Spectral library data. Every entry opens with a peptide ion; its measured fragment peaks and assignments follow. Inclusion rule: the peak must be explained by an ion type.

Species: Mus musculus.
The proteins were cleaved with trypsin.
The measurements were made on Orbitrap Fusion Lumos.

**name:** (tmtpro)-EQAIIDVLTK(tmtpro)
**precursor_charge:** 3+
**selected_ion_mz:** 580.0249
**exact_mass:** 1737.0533
peak_mz    I(rel) (%) label
================================
201.123    4.5        internal ID-28
229.118    7.0        internal ID
305.215    43.4       intact tag
342.202    4.1        internal IID
434.257    11.9       b1
451.320    100.0      y1
534.322    7.0        a2
552.368    39.7       y2
562.315    35.6       b2
605.358    7.4        a3
633.352    94.7       b3
665.451    16.7       y3
718.441    6.6        a4
746.436    43.9       b4
859.520    4.0        b5
974.546    34.7       b6
Estimated probability: 99%

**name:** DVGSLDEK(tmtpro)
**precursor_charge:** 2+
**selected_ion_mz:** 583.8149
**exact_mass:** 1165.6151
peak_mz    I(rel) (%) label
================================
145.061    7.5        internal GS
157.097    2.8        internal VG
173.128    16.7       internal SL-28
183.113    3.2        internal SL-18
187.108    100.0      a2
201.123    6.9        internal SL
215.103    50.8       b2
217.081    3.5        internal DE-28
229.118    9.5        internal LD
244.129    2.5        a3
245.077    4.2        internal DE
254.113    5.7        b3-18
272.124    22.6       b3
305.214    29.4       intact tag
316.150    3.5        internal SLD
341.145    12.8       b4-18
359.156    5.5        b4
373.171    3.2        internal GSLD
451.320    67.4       y1
562.352    11.5       y2-18
580.362    36.7       y2
677.378    7.7        y3-18
695.389    52.4       y3
808.472    11.2       y4
952.525    6.4        y6
Estimated probability: 99%